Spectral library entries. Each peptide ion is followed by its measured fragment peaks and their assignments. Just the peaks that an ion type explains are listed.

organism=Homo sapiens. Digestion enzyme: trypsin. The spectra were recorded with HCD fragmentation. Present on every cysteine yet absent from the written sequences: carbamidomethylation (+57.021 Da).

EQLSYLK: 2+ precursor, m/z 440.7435
129.103 17 y1-H2O+
130.087 18 y1-NH3+
136.076 19 immonium Y
147.113 35 y1+
173.129 4 LS-CO internal
201.123 5 LS internal
223.108 5 SY-CO internal
230.115 1 a2+
240.099 63 b2-H2O+
241.081 4 b2-NH3+
242.187 5 y2-H2O+
249.161 5 YL-CO internal
251.103 14 SY internal
258.110 8 b2+
260.198 44 y2+
277.156 1 YL internal
312.193 3 y5++
346.177 16 LSY-H2O internal
353.183 12 b3-H2O+
364.188 16 LSY internal
367.217 7 y6-H2O++
423.261 28 y3+
477.270 3 LSYL internal
492.281 2 y4-H2O+
510.294 100 y4+
605.369 4 y5-H2O+
623.379 76 y5+
734.411 18 y6-NH3+
751.435 3 y6+
Posterior probability: 0.99

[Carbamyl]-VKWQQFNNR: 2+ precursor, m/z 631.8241
101.072 13 immonium Q
120.081 13 immonium F
159.092 27 immonium W
175.119 8 y1+
254.150 18 b2-NH3+
271.177 58 b2+
289.162 3 y2+
403.205 15 y3+
457.257 9 b3+
488.221 3 y7-NH3++
496.738 13 y7++
550.274 23 y4+
560.787 4 y8++
623.312 3 precursor-NH3++
623.810 3 precursor-NH3++ isotope
678.331 38 y5+
789.363 10 y6-NH3+
806.391 35 y6+
992.471 100 y7+
Posterior probability: 0.95

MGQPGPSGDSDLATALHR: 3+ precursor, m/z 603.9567
101.072 55 immonium Q
104.053 24 immonium M
110.072 8 immonium H
127.087 6 PG-CO internal
155.082 12 PG internal
157.097 3 PS-CO internal
158.092 2 y1-NH3+
161.074 3 a2+
173.092 2 AT internal
175.119 25 y1+
185.092 3 PS internal
186.087 4 GQ internal
189.070 16 b2+
224.103 3 GPS-H2O internal
242.114 3 GPS internal
248.653 2 y4++
289.132 10 a3+
299.177 8 y5++
300.101 7 b3-NH3+
312.178 11 y2+
317.128 31 b3+
339.167 3 PGPS internal
357.141 3 PSGD internal
425.261 13 y3+
483.758 14 y9-NH3++
496.299 20 y4+
498.583 3 y15+++
511.214 12 PGPSGD internal
559.200 3 PSGDSD internal
578.292 2 y11++
578.794 3 y11++ isotope
580.318 3 y5-NH3+
597.347 40 y5+
621.807 3 y12++
650.374 2 y6-H2O+
661.331 7 y13-H2O++
668.385 36 y6+
670.334 42 y13++
689.838 7 y14-H2O++
698.845 28 y14++
738.364 11 y15-H2O++
747.371 100 y15++
781.470 16 y7+
896.498 4 y8+
966.503 9 y9-NH3+
983.527 17 y9+
1098.549 4 y10+
1155.577 10 y11+
1225.584 2 y12-NH3+
1242.605 7 y12+
1396.690 4 y14+
Posterior probability: 0.99

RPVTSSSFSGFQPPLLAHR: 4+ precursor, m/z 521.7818
120.081 100 immonium F
175.119 14 y1+
177.102 7 GF-CO internal
183.149 5 PL-CO internal
199.180 13 LL-CO internal
205.097 4 GF internal
207.112 11 SF-CO internal
211.143 4 PL internal
227.175 6 LL internal
235.107 4 SF internal
262.153 3 b5-H2O++
274.117 4 FSG-H2O internal
276.134 9 FQ internal
292.128 9 FSG internal
312.178 6 y2+
349.183 3 b7-H2O++
353.229 5 b3+
353.720 10 y6++
383.215 14 y3+
402.247 30 y7++
420.187 3 SGFQ internal
436.265 6 b4-H2O+
454.275 4 b4+
457.762 4 y8-NH3++
479.268 4 y4-NH3+
494.742 5 b10-H2O++
496.297 19 y4+
541.305 6 b5+
568.281 3 b11-H2O++
600.342 4 a6+
609.380 9 y5+
610.329 10 b6-H2O+
628.339 10 b6+
697.362 17 b7-H2O+
706.435 37 y6+
715.373 23 b7+
803.487 66 y7+
Posterior probability: 0.99

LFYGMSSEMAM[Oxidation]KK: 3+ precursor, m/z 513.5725
120.081 100 immonium F
129.102 22 y1-H2O+
130.086 9 y1-NH3+
136.076 41 immonium Y
147.113 10 y1+
161.074 6 GM-CO internal
175.070 2 SS internal
189.069 2 GM internal
191.085 2 MS-CO internal
193.098 3 YG-CO internal
219.080 6 MS internal
221.092 18 YG internal
233.165 93 a2+
257.196 2 y2-H2O+
261.159 17 b2+
275.207 3 y2+
276.102 6 GMS internal
276.136 3 M[Oxidation]K internal
283.144 17 FY-CO internal
311.139 3 FY internal
347.172 2 AM[Oxidation]K internal
352.130 2 YGM internal
358.246 2 y3-CH4SO+
368.159 8 FYG internal
411.697 2 y7-H2O++
420.703 2 y7++
422.244 7 y3+
429.284 3 y4-CH4SO+
432.219 3 y8-CH4SO++
464.217 12 y8++
493.279 10 y4+
497.737 3 y9-CH4SO++
526.249 9 y10-CH4SO++
529.736 7 y9++
558.245 12 y10++
560.323 9 y5-CH4SO+
607.779 9 y11-CH4SO++
624.321 16 y5+
639.778 14 y11++
689.367 6 y6-CH4SO+
713.315 2 y12++
735.358 2 y6-H2O+
753.368 7 y6+
776.396 13 y7-CH4SO+
840.392 13 y7+
863.425 22 y8-CH4SO+
909.408 2 y8-H2O+
927.429 21 y8+
994.474 2 y9-CH4SO+
1051.498 8 y10-CH4SO+
1115.492 8 y10+
Posterior probability: 0.99